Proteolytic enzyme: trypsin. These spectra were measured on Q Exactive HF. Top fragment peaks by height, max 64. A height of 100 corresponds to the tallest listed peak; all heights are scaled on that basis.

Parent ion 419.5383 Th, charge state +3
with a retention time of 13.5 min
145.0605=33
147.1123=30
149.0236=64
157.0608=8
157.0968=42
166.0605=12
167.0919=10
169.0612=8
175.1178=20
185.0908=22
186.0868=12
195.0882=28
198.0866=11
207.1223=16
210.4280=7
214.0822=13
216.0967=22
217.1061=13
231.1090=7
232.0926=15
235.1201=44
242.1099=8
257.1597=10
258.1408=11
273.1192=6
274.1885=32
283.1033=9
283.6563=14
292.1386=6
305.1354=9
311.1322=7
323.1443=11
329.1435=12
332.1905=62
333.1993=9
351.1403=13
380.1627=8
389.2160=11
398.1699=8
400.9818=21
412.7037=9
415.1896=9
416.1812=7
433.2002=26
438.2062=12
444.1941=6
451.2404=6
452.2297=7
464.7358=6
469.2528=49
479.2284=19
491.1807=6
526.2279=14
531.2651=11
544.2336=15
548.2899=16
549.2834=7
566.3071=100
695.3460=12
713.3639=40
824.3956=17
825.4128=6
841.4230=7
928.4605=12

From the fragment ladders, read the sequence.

Neutral precursor mass: 1255.593 Da, from m/z 419.5383 at charge 3+.

Reading from the C-terminal end, the y series starts at water plus a proton (19.018):
y1 147.1123: +128.0945 = K
y3 332.1905: +185.0782 = possibly A + N, or G + Q (order not shown)
y4 469.2528: +137.0623 = H
y5 566.3071: +97.0543 = P
y6 713.3639: +147.0568 = F
y7 841.4230: +128.0591 = Q
y8 928.4605: +87.0375 = S
Mass difference, last y ion to MH+: 328.14 = a stretch that the mass alone does not identify

b series, N-terminal residue first, counted from a proton (1.007):
b2 185.0908: +184.0835 = possibly P + S (order not shown)
b3 242.1099: +57.0191 = G
b4 329.1435: +87.0336 = S
b5 416.1812: +87.0377 = S
b6 544.2336: +128.0524 = Q

From these steps alone: {184.0835}GSSQFPH{185.0782}K.

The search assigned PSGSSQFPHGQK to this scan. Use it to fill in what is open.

PS weighs 184.085, for the gap of 184.0835.
GQ weighs 185.080, for the gap of 185.0782.
The whole peptide comes to 1255.595 Da, against 1255.593 measured.

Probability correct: 0.99
Labelled peaks: 566.31 (y5); 332.19 (y3); 469.25 (y4); 235.12 (int. PH); 157.10 (a2); 713.36 (y6); 145.06 (int. SG); 147.11 (y1); 195.09 (int. HG); 185.09 (b2); 216.10 (int. SQ); 824.40 (y7-NH3); 207.12 (int. PH-CO); 232.09 (int. SGS); 544.23 (b6); 283.66 (y5^2); 526.23 (b6-H2O); 214.08 (int. SGS-H2O); 186.09 (int. GQ); 329.14 (b4); 928.46 (y8); 198.09 (int. SQ-H2O); 323.14 (int. HGQ); 258.14 (y2-NH3); 167.09 (int. HG-CO); 257.16 (y2-H2O); 412.70 (y7-NH3^2); 242.11 (b3); 398.17 (b5-H2O); 549.28 (y5-NH3); 841.42 (y7); 416.18 (b5); 311.13 (b4-H2O); 452.23 (y4-NH3); 451.24 (y4-H2O); 292.14 (int. PHG); 464.74 (y8^2)